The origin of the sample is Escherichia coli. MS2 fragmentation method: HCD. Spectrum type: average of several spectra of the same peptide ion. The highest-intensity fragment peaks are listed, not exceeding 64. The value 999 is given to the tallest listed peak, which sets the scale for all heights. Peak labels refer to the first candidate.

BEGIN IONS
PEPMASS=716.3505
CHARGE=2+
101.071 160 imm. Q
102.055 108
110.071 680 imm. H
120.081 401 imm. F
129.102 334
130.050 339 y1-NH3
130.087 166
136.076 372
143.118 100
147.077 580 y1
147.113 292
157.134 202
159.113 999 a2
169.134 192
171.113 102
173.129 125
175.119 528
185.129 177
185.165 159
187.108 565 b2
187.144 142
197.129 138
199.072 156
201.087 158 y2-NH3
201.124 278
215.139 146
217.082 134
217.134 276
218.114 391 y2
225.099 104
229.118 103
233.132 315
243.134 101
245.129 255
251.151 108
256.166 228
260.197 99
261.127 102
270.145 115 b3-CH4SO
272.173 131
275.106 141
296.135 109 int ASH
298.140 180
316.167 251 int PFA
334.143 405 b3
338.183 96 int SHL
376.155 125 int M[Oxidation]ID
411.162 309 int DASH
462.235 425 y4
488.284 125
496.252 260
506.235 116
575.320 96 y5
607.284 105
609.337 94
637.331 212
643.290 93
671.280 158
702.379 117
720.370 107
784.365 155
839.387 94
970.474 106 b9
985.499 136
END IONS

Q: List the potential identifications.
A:
#1 SVM[Oxidation]IDASHLPFAQ: 99%